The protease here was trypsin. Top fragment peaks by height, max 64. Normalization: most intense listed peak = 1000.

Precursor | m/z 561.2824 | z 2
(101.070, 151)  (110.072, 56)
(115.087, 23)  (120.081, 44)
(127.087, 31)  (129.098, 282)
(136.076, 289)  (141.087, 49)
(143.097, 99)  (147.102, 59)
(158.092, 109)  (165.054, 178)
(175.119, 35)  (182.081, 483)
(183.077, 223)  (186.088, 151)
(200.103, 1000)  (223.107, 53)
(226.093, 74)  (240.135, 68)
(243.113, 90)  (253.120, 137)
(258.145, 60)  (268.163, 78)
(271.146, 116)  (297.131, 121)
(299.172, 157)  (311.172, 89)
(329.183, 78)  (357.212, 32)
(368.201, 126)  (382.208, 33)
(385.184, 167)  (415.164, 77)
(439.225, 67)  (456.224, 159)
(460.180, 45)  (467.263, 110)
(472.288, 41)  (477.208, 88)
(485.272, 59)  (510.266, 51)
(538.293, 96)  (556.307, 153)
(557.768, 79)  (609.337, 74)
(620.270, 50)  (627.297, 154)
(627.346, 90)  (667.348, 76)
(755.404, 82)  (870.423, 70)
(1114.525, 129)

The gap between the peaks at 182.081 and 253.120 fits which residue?
A residue mass of 71.037, that of alanine (A), matches the observed gap of 71.039.

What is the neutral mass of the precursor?
It comes to 1120.550 Da, via (m/z − 1.00728) × 2.

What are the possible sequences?
AQVSVAAQNAY
P(correct): 0.99

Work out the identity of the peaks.
101.070 immonium Q | 136.076 immonium Y | 158.092 internal NA-CO | 182.081 y1 | 183.077 b2-NH3 | 186.088 internal NA | 200.103 b2 | 240.135 internal SVA-H2O | 253.120 y2 | 258.145 internal SVA | 299.172 b3 | 329.183 internal SVAA | 357.212 internal VSVA | 385.184 internal AAQN | 467.263 b5-H2O | 477.208 y4-H2O | 485.272 b5 | 538.293 b6-H2O | 556.307 b6 | 609.337 b7-H2O | 620.270 y6-NH3 | 627.346 b7 | 755.404 b8

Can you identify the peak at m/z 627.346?
m/z 627.346 is assigned as b7, that is, the first 7 residues (AQVSVAA), charge 1+.

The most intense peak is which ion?
m/z 200.103 is due to b2, that is, the first 2 residues (AQ), charge 1+.

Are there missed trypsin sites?
Missed sites: 0.